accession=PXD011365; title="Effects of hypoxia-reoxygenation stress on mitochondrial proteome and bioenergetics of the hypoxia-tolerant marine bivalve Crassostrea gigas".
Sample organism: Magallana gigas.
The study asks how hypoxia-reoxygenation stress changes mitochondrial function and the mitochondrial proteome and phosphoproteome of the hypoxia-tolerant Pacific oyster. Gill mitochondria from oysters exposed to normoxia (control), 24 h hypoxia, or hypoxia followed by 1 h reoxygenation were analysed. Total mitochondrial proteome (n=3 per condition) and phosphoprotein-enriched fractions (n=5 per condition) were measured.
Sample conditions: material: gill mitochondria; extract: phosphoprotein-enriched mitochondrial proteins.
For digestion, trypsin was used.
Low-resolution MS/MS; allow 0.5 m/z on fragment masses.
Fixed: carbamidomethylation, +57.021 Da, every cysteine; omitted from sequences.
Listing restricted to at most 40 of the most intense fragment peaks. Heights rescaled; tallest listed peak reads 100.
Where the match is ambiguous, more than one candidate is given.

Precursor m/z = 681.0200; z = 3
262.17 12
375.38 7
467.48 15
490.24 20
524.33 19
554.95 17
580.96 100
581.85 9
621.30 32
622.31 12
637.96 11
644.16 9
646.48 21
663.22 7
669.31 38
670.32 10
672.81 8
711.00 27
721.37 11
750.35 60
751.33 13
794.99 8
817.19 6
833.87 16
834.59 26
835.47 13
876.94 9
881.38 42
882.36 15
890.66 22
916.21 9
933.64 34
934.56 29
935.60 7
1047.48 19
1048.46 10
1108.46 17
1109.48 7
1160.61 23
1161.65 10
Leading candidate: LPPEVANLVNLMEMDISR, 99%
Mass error: -0.1 ppm | Intensity explained: 76% | Backbone bonds with an ion: 10 of 17 | Taxon: Magallana gigas | Measured neutral mass: 2040.038 Da | Order not fixed by the main ion series: L1-P2, P3-N7, L8-V9, S17-R18
Peak assignments: y2 = 262.17 | y3 = 375.38 | b9++ = 467.48 | y4 = 490.24 | b10++ = 524.33 | y9++ = 554.95 | b11++ = 580.96 | y5 = 621.30 | y5 isotope = 622.31 | b12++ = 646.48 | b13++ = 711.00 | b7 = 721.37 | y6 = 750.35 | y6 isotope = 751.33 | b15++ = 833.87 | y7 = 881.38 | y7 isotope = 882.36 | b16++ = 890.66 | y16++ = 916.21 | b9 or b17++ = 933.64 | b10 = 1047.48 | b10 isotope = 1048.46 | y9 = 1108.46 | y9 isotope = 1109.48 | b11 = 1160.61 | b11 isotope = 1161.65